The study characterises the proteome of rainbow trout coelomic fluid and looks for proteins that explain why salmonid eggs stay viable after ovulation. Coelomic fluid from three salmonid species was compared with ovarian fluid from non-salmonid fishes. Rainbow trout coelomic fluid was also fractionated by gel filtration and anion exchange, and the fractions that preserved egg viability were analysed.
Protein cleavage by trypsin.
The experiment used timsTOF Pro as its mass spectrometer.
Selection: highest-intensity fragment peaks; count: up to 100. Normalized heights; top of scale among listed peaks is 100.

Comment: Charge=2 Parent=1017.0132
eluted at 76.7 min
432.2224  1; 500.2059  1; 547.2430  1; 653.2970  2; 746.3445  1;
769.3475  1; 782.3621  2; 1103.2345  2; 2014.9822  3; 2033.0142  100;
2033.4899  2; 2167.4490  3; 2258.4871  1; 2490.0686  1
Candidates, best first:
1. TTVDHQSSSAIEDVLGFVK (60%)
Identified fragments:
2033.0142,prec
769.3475,b7